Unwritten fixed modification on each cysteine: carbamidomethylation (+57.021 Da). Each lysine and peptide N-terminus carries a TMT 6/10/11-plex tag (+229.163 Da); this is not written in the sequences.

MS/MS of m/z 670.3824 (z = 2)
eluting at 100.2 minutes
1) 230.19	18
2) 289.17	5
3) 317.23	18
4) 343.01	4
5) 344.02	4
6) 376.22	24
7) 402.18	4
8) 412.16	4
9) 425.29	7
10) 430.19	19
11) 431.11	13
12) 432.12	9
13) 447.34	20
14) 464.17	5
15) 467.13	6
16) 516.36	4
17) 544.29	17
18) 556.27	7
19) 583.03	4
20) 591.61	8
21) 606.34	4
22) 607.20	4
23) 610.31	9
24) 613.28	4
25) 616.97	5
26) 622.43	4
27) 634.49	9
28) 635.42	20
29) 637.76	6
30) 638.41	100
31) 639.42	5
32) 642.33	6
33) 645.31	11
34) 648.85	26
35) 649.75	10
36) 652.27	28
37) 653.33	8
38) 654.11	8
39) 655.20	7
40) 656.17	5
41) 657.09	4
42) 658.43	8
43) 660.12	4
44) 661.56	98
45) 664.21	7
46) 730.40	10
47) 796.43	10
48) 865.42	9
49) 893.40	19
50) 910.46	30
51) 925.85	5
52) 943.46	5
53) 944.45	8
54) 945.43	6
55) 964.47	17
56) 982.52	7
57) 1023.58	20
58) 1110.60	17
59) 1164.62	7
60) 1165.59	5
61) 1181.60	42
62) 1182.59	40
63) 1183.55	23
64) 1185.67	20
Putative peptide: SINEGYAK
How sure: 75%
Alternative assignments: SLNEGYAK - 25%
Observed mass: 1338.750 Da
Assignments for the leading candidate: 376.22 -> y1, 447.34 -> y2, 610.31 -> y3, 796.43 -> y5, 910.46 -> y6, 1023.58 -> y7, 317.23 -> b1, 430.19 -> b2, 544.29 -> b3, 730.40 -> b5, 893.40 -> b6, 964.47 -> b7, 412.16 -> b2-18, 289.17 -> a1, 402.18 -> a2, 516.36 -> a3, 645.31 -> a4, 865.42 -> a6, 661.56 -> precursor-18^2+

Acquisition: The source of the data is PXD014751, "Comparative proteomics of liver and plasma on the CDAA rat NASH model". The biological source of the sample is Rattus norvegicus. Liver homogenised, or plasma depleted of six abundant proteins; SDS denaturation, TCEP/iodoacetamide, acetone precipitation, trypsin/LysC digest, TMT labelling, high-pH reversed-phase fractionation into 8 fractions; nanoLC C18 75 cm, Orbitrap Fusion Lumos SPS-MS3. Recorded for this sample: strain: Han Wistar (RjHan:WI); time: 12 weeks on diet; diet: CDAA and CSAA animals mixed in one TMT plex. The sample was digested using trypsin. Run on Orbitrap Fusion Lumos, fragmented with CID. Fragment masses are of low resolution, good to about 0.5 m/z.